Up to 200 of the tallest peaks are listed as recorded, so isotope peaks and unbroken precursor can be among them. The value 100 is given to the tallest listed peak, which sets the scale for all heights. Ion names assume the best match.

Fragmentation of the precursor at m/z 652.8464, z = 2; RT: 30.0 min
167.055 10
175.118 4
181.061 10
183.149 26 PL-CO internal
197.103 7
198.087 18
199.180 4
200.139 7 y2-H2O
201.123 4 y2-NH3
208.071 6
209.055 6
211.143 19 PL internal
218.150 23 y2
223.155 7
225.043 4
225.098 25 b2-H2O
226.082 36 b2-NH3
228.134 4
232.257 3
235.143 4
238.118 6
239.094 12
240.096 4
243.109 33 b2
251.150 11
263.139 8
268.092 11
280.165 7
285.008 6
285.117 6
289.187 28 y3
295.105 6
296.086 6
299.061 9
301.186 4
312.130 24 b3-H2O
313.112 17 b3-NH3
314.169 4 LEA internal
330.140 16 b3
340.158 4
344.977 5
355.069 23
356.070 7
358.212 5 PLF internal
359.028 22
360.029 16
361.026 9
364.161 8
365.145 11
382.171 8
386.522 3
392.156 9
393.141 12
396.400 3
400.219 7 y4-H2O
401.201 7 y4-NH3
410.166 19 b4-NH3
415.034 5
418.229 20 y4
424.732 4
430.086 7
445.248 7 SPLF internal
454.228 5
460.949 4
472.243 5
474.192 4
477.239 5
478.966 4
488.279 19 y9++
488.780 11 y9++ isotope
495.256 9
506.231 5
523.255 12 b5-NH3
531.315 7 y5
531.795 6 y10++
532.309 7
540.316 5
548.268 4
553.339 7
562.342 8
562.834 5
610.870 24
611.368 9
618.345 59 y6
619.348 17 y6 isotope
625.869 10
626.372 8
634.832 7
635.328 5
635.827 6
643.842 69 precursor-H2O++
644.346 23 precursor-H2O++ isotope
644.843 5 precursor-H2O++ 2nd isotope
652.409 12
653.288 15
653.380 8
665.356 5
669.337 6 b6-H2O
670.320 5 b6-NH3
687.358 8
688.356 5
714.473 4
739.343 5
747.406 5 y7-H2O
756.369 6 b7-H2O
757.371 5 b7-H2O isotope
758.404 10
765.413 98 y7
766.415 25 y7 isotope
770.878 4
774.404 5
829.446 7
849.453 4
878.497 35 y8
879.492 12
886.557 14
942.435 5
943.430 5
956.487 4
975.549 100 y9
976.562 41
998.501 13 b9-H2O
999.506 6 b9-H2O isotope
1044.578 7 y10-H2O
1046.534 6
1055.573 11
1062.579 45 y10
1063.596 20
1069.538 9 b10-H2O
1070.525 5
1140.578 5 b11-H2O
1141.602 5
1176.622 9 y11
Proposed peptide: QNSPLFSLEAAK (99%)
PTMs: none | Calculated monoisotopic mass: 1303.6772 Da | Observed mass: 1303.678 Da

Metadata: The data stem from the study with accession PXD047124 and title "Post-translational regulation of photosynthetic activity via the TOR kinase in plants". Taxon: Nicotiana benthamiana. Experimental condition: material: leaf; treatment: biotin labelling; extract: streptavidin enrichment of biotinylated proteins. Cleavage enzyme: trypsin. Acquired on Q Exactive with HCD.